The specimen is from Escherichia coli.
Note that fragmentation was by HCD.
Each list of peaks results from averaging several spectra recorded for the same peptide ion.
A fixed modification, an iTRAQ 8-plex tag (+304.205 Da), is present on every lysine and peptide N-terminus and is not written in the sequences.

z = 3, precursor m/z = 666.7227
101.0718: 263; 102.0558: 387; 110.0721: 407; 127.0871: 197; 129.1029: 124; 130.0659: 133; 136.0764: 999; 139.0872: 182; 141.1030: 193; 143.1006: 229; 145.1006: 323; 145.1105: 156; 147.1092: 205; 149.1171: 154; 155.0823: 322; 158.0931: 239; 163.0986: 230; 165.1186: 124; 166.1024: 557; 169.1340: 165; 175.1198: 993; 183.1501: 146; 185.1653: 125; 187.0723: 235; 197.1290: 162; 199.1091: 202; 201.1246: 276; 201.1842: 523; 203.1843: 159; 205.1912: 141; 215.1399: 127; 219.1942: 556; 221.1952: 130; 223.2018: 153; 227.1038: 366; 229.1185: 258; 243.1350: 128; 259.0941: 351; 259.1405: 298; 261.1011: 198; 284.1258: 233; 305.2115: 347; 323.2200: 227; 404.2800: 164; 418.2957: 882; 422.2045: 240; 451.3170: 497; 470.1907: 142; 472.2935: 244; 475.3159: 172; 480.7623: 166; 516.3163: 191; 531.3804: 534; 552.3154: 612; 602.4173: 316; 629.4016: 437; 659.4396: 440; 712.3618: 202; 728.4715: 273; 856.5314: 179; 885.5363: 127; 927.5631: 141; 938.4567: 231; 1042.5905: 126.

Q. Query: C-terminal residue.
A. Arginine (R).

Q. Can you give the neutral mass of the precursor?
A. 1997.146 Da. Working: subtract the proton mass 1.00728 from the m/z, then multiply by 3.

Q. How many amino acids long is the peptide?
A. 16 amino acid residues.

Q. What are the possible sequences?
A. LIAGPEADAQVIELVR - confident

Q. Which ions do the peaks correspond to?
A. 175.1198 is y1 | 418.2957 is b1 | 531.3804 is b2 | 659.4396 is b4 | 629.4016 is y5 | 102.0558 is immonium E | 305.2115 is tag ion | 602.4173 is b3 | 728.4715 is y6 | 101.0718 is immonium Q | 158.0931 is y1-17 | 284.1258 is internal GPE | 516.3163 is y4 | 856.5314 is y7 | 927.5631 is y8 | 885.5363 is b6 | 1042.5905 is y9

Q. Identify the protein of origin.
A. Glutathione transport system permease protein GsiC (gsiC, P75798), residues 37 to 52.